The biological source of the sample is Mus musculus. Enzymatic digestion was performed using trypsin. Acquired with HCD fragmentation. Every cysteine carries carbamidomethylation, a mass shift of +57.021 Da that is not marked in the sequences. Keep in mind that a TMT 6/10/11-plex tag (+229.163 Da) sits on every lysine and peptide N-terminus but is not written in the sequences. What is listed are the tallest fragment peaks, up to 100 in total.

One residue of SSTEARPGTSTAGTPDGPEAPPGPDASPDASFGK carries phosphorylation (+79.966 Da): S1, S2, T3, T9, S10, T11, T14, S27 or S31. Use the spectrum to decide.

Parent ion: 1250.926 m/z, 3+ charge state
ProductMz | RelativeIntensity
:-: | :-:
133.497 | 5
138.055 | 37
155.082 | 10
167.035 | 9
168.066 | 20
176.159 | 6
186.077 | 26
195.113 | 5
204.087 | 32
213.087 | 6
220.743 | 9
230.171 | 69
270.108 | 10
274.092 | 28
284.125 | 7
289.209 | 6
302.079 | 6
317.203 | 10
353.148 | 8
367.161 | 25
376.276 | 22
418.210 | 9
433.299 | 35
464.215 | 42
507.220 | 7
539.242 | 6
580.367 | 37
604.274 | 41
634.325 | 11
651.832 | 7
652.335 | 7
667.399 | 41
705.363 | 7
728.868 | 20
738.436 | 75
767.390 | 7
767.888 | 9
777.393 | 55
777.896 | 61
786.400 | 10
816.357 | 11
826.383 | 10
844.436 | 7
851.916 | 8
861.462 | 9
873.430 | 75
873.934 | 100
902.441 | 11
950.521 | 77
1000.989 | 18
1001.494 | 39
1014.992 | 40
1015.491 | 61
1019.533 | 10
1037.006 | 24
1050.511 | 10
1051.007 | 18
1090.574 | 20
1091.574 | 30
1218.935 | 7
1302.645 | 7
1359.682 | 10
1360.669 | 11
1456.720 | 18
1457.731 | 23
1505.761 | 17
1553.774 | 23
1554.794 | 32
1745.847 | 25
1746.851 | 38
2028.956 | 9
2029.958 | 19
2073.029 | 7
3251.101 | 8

S27 fits y4 at 667.399, y5 at 738.436 and y7 at 950.521; the alternative, S31, fails to. Modification at S27 explains b16²⁺ at 873.430, b19²⁺ at 1014.992 and b16 at 1745.847; modification at T14 does not. On the basis of b16²⁺ at 873.430, b19²⁺ at 1014.992 and b16 at 1745.847, the site that fits is S27, not T11. S27 carries the modification: SSTEARPGTSTAGTPDGPEAPPGPDAS(ph)PDASFGK.

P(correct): 0.99
Assignments:
m/z 155.082: PG internal
m/z 195.113: PP internal
m/z 213.087: PD internal
m/z 230.171: tag ion
m/z 270.108: PDG internal
m/z 284.125: GPE internal
m/z 289.209: a1
m/z 317.203: b1
m/z 367.161: PDGP internal
m/z 376.276: y1
m/z 433.299: y2
m/z 464.215: PPGPD internal
m/z 580.367: y3
m/z 634.325: b4
m/z 651.832: y11-H3PO4²⁺
m/z 652.335: y11-H3PO4²⁺ isotope
m/z 667.399: y4
m/z 705.363: b5
m/z 728.868: y13-H3PO4²⁺
m/z 738.436: y5
m/z 767.390: b14²⁺
m/z 767.888: b14²⁺ isotope
m/z 777.393: y14-H3PO4²⁺
m/z 777.896: y14-H3PO4²⁺ isotope
m/z 826.383: y14²⁺
m/z 844.436: b6-NH3
m/z 861.462: b6
m/z 873.430: b16²⁺
m/z 873.934: b16²⁺ isotope
m/z 950.521: y7
m/z 1014.992: b19²⁺
m/z 1015.491: b19²⁺ isotope
m/z 1019.533: y8-H3PO4
m/z 1050.511: b20²⁺
m/z 1051.007: b20²⁺ isotope
m/z 1090.574: y9-H3PO4
m/z 1302.645: y11-H3PO4
m/z 1359.682: y12-H3PO4
m/z 1456.720: y13-H3PO4
m/z 1457.731: y13-H3PO4 isotope
m/z 1553.774: y14-H3PO4
m/z 1745.847: b16
m/z 1746.851: b16 isotope
m/z 2028.956: b19
m/z 2029.958: b19 isotope